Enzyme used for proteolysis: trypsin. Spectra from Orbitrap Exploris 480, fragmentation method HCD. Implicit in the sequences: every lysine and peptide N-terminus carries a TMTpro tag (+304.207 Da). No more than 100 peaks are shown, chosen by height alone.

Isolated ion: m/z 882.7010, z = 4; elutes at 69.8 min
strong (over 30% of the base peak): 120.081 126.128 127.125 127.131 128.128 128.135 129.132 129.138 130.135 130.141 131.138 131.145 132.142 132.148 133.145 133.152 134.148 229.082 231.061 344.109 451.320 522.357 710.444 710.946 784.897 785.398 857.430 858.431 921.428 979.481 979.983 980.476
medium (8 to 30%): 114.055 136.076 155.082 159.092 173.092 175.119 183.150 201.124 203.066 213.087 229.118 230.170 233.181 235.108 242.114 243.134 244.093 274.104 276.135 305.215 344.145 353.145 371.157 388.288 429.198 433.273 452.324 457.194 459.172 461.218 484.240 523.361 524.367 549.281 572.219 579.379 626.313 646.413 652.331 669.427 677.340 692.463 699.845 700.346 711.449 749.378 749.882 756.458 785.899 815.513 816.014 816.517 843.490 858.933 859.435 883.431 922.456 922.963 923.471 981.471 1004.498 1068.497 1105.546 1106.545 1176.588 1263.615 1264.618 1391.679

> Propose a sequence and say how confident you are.
1. SVEERDSGSFVAFQNIPGSELMSSFAK - 99%

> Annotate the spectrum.
120.081 -> F immonium; 126.128 -> reporter; 127.125 -> reporter; 127.131 -> reporter; 128.128 -> reporter; 128.135 -> reporter; 129.132 -> reporter; 129.138 -> reporter; 130.135 -> reporter; 130.141 -> reporter; 131.138 -> reporter; 131.145 -> reporter; 132.142 -> reporter; 132.148 -> reporter; 133.145 -> reporter; 133.152 -> reporter; 134.148 -> reporter; 242.114 -> int. PGS; 274.104 -> int. GSE; 305.215 -> whole tag; 371.157 -> int. PGSE; 451.320 -> y1; 452.324 -> y1 isotope; 461.218 -> int. AFQN; 484.240 -> int. PGSEL; 522.357 -> y2; 523.361 -> y2 isotope; 626.313 -> b9^2+; 669.427 -> y3; 699.845 -> b10^2+; 700.346 -> b10^2+ isotope; 749.378 -> b11^2+; 749.882 -> b11^2+ isotope; 756.458 -> y4; 784.897 -> b12^2+; 785.398 -> b12^2+ isotope; 785.899 -> b12^2+ 2nd isotope; 843.490 -> y5; 922.456 -> b14^2+; 922.963 -> b14^2+ isotope; 923.471 -> b14^2+ 2nd isotope; 979.481 -> b15^2+; 979.983 -> b15^2+ isotope; 980.476 -> b15^2+ 2nd isotope

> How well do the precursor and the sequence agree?
Error -4.3 ppm vs. calculated m/z 882.7048.

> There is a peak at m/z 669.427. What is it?
It is y3 at m/z 669.427: the last 3 residues (FAK), charge 1+.